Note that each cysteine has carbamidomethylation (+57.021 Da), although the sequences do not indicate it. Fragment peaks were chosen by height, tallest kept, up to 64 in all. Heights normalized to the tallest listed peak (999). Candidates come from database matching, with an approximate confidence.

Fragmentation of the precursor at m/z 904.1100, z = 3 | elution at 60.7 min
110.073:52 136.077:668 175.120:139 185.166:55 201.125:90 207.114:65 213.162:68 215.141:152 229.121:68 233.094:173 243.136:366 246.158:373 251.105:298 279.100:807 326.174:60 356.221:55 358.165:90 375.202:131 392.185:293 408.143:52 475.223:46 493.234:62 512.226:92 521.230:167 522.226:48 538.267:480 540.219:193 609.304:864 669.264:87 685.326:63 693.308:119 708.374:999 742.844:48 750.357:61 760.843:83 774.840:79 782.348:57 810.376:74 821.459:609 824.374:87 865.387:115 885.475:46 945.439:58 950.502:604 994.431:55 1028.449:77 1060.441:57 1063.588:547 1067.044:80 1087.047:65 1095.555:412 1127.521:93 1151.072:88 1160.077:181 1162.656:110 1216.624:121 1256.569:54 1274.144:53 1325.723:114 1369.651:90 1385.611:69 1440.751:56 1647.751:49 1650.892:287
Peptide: YDLEGGSSNHPLDYVLEIVAYEAR
Confidence: firm
Monoisotopic mass: 2709.2922 Da | Source protein: Cytoplasmic dynein 2 heavy chain 1 (DYNC2H1, Q8NCM8) | Residues: 2509-2532 | Organism: Homo sapiens | Neutral mass: 2709.308 Da
Explained peaks:
* 110.073 = imm(H)
* 136.077 = imm(Y)
* 175.120 = y1
* 185.166 = internal VL-28
* 201.125 = internal DL-28
* 213.162 = internal VL
* 215.141 = internal LE-28
* 229.121 = internal DL
* 243.136 = internal LE
* 246.158 = y2
* 251.105 = a2
* 279.100 = b2
* 326.174 = internal PLD
* 356.221 = internal LEI
* 358.165 = internal DLE
* 375.202 = y3
* 392.185 = b3
* 493.234 = a4
* 521.230 = b4
* 538.267 = y4
* 609.304 = y5
* 693.308 = b13(2+)
* 708.374 = y6
* 774.840 = b14(2+)
* 821.459 = y7
* 824.374 = b15(2+)
* 885.475 = y15-18(2+)
* 945.439 = b17(2+)
* 950.502 = y8
* 1060.441 = b10
* 1063.588 = y9
* 1067.044 = y19(2+)
* 1095.555 = y20(2+)
* 1151.072 = y21-18(2+)
* 1160.077 = y21(2+)
* 1162.656 = y10
* 1216.624 = y22(2+)
* 1274.144 = y23(2+)
* 1325.723 = y11
* 1385.611 = b13
* 1440.751 = y12
* 1647.751 = b15
* 1650.892 = y14

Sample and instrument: The analysed material came from Homo sapiens. The digest was prepared with trypsin. Ions fragmented via HCD.